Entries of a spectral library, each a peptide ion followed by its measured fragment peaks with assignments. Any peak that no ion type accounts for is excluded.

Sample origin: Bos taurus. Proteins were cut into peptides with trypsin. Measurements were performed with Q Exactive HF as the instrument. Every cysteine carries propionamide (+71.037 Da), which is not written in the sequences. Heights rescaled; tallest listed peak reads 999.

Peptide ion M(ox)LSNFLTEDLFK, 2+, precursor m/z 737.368
1. 120.081 ... 264 imm(F)
2. 129.102 ... 105 y1-H2O
3. 130.086 ... 49 y1-NH3
4. 147.113 ... 144 y1
5. 173.128 ... 101 internal-LS-CO
6. 197.128 ... 166 b2-CH4SO
7. 201.123 ... 163 internal-LS
8. 202.082 ... 52 internal-SN
9. 215.139 ... 34 internal-LT
10. 233.132 ... 999 a2
11. 261.127 ... 476 b2
12. 261.158 ... 41 internal-FL
13. 284.161 ... 48 b3-CH4SO
14. 294.181 ... 172 y2
15. 346.125 ... 55 internal-TED
16. 348.159 ... 103 b3
17. 349.152 ... 47 internal-SNF
18. 407.266 ... 128 y3
19. 459.209 ... 61 internal-LTED
20. 522.291 ... 118 y4
21. 609.272 ... 67 b5
22. 651.334 ... 100 y5
23. 752.381 ... 285 y6
24. 865.465 ... 254 y7
25. 1012.535 ... 138 y8
26. 1126.573 ... 170 y9
27. 1196.592 ... 61 y10-NH3
28. 1213.606 ... 356 y10
How sure: 99%

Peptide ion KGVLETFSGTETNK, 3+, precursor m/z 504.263
1. 117.066 ... 21 internal-SG-CO
2. 120.081 ... 999 imm(F)
3. 129.102 ... 172 y1-H2O
4. 145.061 ... 22 internal-SG
5. 147.113 ... 71 y1
6. 207.113 ... 21 internal-FS-CO
7. 213.087 ... 23 internal-ET-H2O
8. 216.099 ... 18 internal-TN
9. 221.129 ... 54 internal-TF-CO
10. 231.096 ... 21 internal-ET
11. 235.109 ... 21 internal-FS
12. 243.135 ... 25 internal-LE
13. 244.129 ... 19 y2-NH3
14. 249.125 ... 32 internal-TF
15. 261.156 ... 69 y2
16. 270.181 ... 17 internal-GVL
17. 285.193 ... 36 b3
18. 287.645 ... 27 y5-H2O^2
19. 296.651 ... 23 y5^2
20. 316.156 ... 49 y6-H2O^2
21. 359.671 ... 97 y7-H2O^2
22. 362.203 ... 121 y3
23. 398.275 ... 78 b4
24. 431.740 ... 17 b8^2
25. 473.235 ... 45 y4-H2O
26. 491.245 ... 98 y4
27. 509.308 ... 27 b5-H2O
28. 527.319 ... 111 b5
29. 575.286 ... 16 b11^2
30. 592.286 ... 69 y5
31. 600.368 ... 18 a6
32. 610.354 ... 234 b6-H2O
33. 628.366 ... 301 b6
34. 631.307 ... 85 y6-H2O
35. 649.314 ... 227 y6
36. 718.338 ... 160 y7-H2O
37. 736.345 ... 330 y7
38. 757.428 ... 37 b7-H2O
39. 775.435 ... 129 b7
40. 865.408 ... 28 y8-H2O
41. 883.424 ... 17 y8
42. 919.493 ... 16 b9
How sure: 99%

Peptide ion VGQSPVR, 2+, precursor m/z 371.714
1. 70.066 ... 80 imm(P)
2. 72.081 ... 999 imm(V)
3. 84.045 ... 47 imm(Q-NH3)
4. 101.071 ... 201 imm(Q)
5. 112.087 ... 42 imm(R-NH3)
6. 129.102 ... 170 a2
7. 157.097 ... 132 b2
8. 175.118 ... 132 y1
9. 284.663 ... 75 y5-H2O^2
10. 285.158 ... 43 b3
11. 458.271 ... 238 y4
12. 586.329 ... 94 y5
13. 626.324 ... 38 y6-NH3
14. 643.352 ... 313 y6
How sure: 85%

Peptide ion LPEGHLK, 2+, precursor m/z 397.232
1. 70.066 ... 427 imm(P)
2. 84.045 ... 75 imm(E-H2O)
3. 84.081 ... 275 imm(K-NH3)
4. 86.097 ... 999 imm(L/I)
5. 102.055 ... 69 imm(E)
6. 110.071 ... 169 imm(H)
7. 129.102 ... 335 y1-H2O
8. 130.086 ... 130 y1-NH3
9. 147.113 ... 281 y1
10. 183.149 ... 123 a2
11. 199.107 ... 65 internal-PE-CO
12. 211.142 ... 47 b2
13. 227.102 ... 54 internal-PE
14. 260.195 ... 65 y2
15. 324.126 ... 51 internal-EGH
16. 331.682 ... 65 y6-H2O^2
17. 340.690 ... 912 y6^2
18. 454.275 ... 108 y4
19. 534.267 ... 67 b5
20. 583.317 ... 164 y5
21. 680.365 ... 196 y6
How sure: 98%